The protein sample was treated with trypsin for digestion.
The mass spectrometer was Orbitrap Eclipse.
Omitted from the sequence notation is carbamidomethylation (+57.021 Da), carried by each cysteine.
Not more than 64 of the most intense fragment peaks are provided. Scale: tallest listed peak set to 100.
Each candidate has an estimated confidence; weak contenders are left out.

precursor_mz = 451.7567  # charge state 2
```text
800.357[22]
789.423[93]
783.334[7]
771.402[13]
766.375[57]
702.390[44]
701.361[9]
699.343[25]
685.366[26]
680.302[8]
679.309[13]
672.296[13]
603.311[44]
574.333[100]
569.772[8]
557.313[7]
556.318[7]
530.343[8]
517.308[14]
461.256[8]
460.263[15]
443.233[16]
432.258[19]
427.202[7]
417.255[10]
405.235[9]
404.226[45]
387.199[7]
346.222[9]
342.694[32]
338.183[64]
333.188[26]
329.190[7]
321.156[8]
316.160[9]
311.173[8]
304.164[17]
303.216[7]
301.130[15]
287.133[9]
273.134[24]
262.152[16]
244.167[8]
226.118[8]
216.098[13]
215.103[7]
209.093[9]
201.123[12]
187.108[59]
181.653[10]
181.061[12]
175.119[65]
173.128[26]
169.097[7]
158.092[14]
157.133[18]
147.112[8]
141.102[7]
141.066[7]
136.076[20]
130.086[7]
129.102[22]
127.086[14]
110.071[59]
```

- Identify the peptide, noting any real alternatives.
  ISQGLAASR
Posterior probability: 99%

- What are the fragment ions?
  y1 175.119; y2 262.152; y3 333.188; y4 404.226; y5 517.308; y6 574.333; y7 702.390; y8 789.423; b2 201.123; y1-NH3 158.092; y3-NH3 316.160; y4-NH3 387.199; y6-H2O 556.318; y7-NH3 685.366; y7-H2O(2+) 342.694; b3-H2O 311.173; a2 173.128; SQ internal 216.098

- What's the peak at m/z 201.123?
  The ion b2 accounts for m/z 201.123: the first 2 residues (IS), charge 1+.